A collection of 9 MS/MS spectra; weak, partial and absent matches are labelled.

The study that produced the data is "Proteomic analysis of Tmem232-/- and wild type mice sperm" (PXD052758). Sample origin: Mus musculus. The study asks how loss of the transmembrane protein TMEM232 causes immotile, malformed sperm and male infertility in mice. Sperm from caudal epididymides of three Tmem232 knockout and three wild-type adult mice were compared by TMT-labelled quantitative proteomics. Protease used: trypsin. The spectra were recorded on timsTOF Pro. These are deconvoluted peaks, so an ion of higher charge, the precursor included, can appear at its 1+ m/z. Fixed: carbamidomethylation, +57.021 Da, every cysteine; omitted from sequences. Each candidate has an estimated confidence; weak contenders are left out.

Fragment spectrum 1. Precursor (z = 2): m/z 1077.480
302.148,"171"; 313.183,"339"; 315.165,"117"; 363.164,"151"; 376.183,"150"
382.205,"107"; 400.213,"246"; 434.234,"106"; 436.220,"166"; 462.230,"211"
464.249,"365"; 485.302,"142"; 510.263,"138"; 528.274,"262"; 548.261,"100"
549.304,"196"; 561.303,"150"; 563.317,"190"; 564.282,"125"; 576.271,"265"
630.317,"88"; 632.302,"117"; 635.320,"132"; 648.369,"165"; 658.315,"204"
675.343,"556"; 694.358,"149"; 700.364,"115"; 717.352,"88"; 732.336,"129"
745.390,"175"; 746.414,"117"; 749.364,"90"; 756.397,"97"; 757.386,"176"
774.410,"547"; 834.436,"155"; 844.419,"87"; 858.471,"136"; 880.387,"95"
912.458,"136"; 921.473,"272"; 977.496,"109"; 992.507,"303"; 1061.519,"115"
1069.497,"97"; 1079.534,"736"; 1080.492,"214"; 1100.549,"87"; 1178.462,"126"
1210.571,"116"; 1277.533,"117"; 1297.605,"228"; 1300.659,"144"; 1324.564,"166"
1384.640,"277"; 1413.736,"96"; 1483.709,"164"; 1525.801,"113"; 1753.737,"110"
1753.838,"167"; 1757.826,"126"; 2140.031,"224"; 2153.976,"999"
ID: GLMVYANQVAS[Phospho]DMMVSVMK (prob. 90%)
Fragment assignments:
b3 302.148
y4 464.249
y5 563.317
b5 564.282
b6 635.320
y6 694.358
b7-NH3 732.336
b7 749.364
y10-H3PO4 1080.492
y10 1178.462
y11 1277.533
y15 1753.737

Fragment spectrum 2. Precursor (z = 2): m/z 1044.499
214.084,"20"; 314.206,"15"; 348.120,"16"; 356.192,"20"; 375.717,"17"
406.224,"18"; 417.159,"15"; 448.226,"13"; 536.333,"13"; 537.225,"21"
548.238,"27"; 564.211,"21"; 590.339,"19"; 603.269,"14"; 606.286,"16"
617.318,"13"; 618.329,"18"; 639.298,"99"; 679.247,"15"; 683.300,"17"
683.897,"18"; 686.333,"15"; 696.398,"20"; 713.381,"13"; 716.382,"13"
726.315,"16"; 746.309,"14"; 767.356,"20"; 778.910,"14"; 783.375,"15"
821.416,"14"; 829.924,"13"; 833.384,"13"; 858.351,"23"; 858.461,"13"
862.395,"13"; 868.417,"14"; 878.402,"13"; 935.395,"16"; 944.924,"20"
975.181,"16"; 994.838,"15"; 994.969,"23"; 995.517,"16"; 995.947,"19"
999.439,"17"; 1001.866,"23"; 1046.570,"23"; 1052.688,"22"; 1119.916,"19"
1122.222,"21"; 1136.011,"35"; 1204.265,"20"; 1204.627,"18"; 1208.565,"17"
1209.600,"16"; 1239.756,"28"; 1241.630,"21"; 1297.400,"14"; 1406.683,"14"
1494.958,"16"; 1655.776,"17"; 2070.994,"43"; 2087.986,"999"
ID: VTTMDAELEFAIQPNTTGK with a sodium ion in place of a proton (+21.982 Da) (unlocalised) (prob. 40%); or something unlisted (prob. 60%)
Fragment assignments:
y4 406.224
b5 548.238
y6 617.318
y8 858.461
y18²⁺ 994.969
y15 1655.776
precursor 2087.986

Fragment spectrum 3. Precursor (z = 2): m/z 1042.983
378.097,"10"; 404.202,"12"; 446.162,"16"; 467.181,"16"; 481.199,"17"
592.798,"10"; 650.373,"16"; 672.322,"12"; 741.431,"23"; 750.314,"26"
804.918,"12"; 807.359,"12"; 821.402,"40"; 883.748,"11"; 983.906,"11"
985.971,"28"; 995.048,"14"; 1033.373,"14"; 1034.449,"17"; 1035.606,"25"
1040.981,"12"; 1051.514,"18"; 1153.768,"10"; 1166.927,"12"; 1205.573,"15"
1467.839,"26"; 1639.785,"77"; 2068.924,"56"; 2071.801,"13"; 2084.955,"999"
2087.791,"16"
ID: DCGIPLSHLQVDGGMTNN[Deamidated]R (prob. 20%); or DCGIPLSHLQVDGGMTN[Deamidated]NR (prob. 15%); or something unlisted (prob. 65%)
Fragment assignments, assuming the first:
b4 446.162
y7 750.314
precursor-NH3²⁺ 1034.449
y11 1205.573
y15 1639.785
precursor 2084.955

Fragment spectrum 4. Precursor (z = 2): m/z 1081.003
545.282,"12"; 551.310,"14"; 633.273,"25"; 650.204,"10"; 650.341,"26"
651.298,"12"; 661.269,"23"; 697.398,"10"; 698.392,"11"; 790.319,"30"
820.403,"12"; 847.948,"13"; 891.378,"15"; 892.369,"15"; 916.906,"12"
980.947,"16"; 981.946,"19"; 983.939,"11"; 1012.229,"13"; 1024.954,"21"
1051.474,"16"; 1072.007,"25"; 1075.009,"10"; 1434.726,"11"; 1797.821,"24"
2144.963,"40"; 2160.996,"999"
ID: ISYCHETMTGWVHDVLGR (prob. 90%)
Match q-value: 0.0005
Taxon: Mus musculus
Fragment assignments:
b5 661.269
b6 790.319
b7 891.378
y16²⁺ 980.947
precursor-H2O²⁺ 1072.007
y15 1797.821
precursor 2160.996

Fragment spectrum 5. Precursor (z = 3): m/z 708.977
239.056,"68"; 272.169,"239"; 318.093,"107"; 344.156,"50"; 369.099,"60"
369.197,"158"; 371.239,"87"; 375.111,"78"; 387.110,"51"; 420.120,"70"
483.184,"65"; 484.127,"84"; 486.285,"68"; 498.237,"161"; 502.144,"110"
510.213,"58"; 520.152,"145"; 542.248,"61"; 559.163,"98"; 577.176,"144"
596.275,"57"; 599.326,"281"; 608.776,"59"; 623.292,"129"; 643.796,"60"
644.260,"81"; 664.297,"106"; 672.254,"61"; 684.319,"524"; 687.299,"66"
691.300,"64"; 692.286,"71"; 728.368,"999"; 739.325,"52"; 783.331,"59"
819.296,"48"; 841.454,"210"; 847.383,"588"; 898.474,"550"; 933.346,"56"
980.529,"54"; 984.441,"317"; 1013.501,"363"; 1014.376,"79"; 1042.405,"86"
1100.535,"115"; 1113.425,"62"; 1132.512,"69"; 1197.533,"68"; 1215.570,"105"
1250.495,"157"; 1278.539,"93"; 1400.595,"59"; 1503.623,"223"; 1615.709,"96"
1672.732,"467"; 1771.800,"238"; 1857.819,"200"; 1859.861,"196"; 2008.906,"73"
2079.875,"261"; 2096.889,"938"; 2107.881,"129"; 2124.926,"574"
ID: M[Oxidation]HS[Dehydrated]VGICGSDVHYWEHGR (prob. 85%); or something unlisted (prob. 15%)
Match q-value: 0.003
Taxon: Mus musculus
Fragment assignments:
y3 369.197
int(CGSD) 420.120
y4 498.237
b5 510.213
b6 623.292
y5 684.319
b7 783.331
y6 847.383
y7 984.441
b10 1042.405
b12 1278.539
y13 1615.709
y14 1672.732
y15 1771.800

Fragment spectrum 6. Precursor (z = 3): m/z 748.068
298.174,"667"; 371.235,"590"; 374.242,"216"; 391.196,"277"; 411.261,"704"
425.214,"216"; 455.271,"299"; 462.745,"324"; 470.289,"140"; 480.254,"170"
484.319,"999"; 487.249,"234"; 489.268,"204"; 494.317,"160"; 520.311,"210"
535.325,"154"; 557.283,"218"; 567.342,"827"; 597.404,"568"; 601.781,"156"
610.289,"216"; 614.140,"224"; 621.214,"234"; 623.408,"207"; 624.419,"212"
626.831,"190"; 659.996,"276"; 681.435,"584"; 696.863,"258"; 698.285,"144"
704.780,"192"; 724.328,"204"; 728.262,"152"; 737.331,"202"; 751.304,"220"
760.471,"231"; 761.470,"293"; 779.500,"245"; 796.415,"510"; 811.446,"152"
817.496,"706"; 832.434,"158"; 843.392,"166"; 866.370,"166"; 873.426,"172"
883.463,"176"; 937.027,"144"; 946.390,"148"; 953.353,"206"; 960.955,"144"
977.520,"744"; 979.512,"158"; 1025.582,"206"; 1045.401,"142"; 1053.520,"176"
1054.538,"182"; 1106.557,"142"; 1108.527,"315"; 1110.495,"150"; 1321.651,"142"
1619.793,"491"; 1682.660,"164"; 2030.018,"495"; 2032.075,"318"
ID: IVPSIIGVNN[Deamidated]QECGYILPVR (prob. 45%); or IVPSIIGVN[Deamidated]NQECGYILPVR (prob. 35%); or IVPSIIGVNNQ[Deamidated]ECGYILPVR (prob. 15%)
Taxon: Mus musculus
Fragment assignments, assuming the first:
int(PSI) 298.174
y3 371.235
int(PSII) 411.261
y4 484.319
y8²⁺ 489.268
y5 597.404
b6 623.408
y6 760.471
b8 779.500
y7 817.496
y8 977.520
y9 1106.557
y14 1619.793
y18 2030.018

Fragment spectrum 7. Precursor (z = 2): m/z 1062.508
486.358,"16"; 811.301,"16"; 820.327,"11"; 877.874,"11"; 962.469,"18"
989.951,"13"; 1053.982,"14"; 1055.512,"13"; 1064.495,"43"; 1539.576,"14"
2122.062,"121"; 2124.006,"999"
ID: AEQCNPGELCQETVLLIK with a sodium ion in place of a proton (+21.982 Da); the site is not settled (prob. 40%); or something unlisted (prob. 60%)
Fragment assignments:
y4 486.358
y16²⁺ 962.469
precursor-NH3²⁺ 1053.982
b13 1539.576
precursor 2124.006

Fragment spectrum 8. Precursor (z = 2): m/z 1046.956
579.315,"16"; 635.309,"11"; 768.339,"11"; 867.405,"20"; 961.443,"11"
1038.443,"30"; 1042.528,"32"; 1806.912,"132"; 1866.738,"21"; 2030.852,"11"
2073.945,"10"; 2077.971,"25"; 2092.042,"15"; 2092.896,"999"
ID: LLSESPFSCDELTESDNK with a sodium ion in place of a proton (+21.982 Da); the site is not settled (prob. 40%); or something unlisted (prob. 60%)
Fragment assignments:
precursor-NH3²⁺ 1038.443
y16 1866.738
precursor 2092.896

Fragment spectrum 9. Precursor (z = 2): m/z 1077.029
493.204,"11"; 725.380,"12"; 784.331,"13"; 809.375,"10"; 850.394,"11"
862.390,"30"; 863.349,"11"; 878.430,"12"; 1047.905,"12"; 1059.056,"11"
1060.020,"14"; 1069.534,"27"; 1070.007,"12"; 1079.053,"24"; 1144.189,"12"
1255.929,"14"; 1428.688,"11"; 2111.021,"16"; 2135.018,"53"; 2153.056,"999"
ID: LGTDQPLDQATISLQMGTNK with a sodium ion in place of a proton (+21.982 Da); the site is not settled (prob. 40%); or something unlisted (prob. 60%)
Fragment assignments:
b7 725.380
b8 862.390
y8 878.430
y13 1428.688
precursor 2153.056